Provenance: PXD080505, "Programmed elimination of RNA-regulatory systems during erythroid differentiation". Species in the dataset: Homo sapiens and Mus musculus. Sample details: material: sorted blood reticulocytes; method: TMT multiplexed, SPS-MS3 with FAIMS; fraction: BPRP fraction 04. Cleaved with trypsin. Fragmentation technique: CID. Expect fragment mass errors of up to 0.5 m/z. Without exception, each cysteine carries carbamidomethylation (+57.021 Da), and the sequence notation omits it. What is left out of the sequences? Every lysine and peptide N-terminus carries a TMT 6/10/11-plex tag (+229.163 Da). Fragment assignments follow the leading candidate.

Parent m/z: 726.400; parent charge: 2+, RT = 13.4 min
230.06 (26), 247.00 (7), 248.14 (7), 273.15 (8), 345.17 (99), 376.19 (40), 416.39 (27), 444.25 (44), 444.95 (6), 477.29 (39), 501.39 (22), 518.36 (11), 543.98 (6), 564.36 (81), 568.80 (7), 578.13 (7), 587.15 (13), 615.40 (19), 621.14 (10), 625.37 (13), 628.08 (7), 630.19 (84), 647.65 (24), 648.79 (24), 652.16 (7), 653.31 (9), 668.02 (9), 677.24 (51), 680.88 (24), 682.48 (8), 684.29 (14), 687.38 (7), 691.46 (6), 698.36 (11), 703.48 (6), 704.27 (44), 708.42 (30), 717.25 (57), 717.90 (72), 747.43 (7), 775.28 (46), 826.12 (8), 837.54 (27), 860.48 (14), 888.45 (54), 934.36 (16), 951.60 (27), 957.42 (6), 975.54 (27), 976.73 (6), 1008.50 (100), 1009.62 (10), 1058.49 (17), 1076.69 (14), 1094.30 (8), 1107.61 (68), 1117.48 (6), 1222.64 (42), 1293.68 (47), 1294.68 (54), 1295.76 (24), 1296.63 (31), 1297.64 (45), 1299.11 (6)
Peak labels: 345.17 = b1 | 376.19 = y1 | 416.39 = a2 | 444.25 = b2 | 477.29 = y2 | 501.39 = b3 | 564.36 = y3 | 615.40 = b4 | 677.24 = y4 | 717.25 = precursor-H2O++ | 747.43 = a5 | 775.28 = b5 | 837.54 = y5 | 860.48 = a6 | 888.45 = b6 | 951.60 = y6 | 957.42 = b7-H2O | 975.54 = b7 | 976.73 = b7 M+1 | 1008.50 = y7 | 1009.62 = y7 M+1 | 1058.49 = b8-H2O | 1107.61 = y8
Matches: {"DVGNCISTK": "99%"}
Formula: C55[13C]8H108N14[15N]2O20S
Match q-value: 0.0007
Protein's organism: Mus musculus
Measured neutral mass: 1450.785 Da
Order not fixed by the main ion series: none